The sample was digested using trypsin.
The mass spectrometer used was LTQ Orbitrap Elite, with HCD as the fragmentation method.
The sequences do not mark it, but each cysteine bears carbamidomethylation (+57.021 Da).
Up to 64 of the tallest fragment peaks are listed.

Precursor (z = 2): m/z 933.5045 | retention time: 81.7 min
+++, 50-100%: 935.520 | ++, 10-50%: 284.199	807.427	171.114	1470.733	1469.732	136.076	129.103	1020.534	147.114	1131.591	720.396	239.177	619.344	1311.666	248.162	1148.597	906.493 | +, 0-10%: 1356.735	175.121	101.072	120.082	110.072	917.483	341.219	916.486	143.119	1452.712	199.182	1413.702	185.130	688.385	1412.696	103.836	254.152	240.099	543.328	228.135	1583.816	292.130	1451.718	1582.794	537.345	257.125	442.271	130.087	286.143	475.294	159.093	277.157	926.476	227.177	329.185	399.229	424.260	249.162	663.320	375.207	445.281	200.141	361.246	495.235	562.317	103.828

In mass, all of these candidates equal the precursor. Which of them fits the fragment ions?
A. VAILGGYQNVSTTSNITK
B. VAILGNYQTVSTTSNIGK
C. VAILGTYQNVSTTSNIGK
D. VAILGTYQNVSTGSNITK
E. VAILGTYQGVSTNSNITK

Option D: VAILGTYQNVSTGSNITK.

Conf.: 99%
Peak assignments: y1+ (147.11), y2+ (248.16), y3+ (361.25), y4+ (475.29), y5+ (562.32), y6+ (619.34), y7+ (720.40), y8+ (807.43), y9+ (906.49), y10+ (1020.53), y11+ (1148.60), y12+ (1311.67), y13+ (1412.70), y14+ (1469.73), b2+ (171.11), b3+ (284.20), y1-H2O+ (129.10), y1-NH3+ (130.09), y14-H2O+ (1451.72), y14-NH3+ (1452.71), b6-H2O+ (537.35), a2+ (143.12), AI internal (185.13), IL-CO internal (199.18), NI-CO internal (200.14), IL internal (227.18), NI internal (228.14), YQ internal (292.13), NIT internal (329.19), Q immonium (101.07), Y immonium (136.08), y13+ isotope (1413.70), y14+ isotope (1470.73)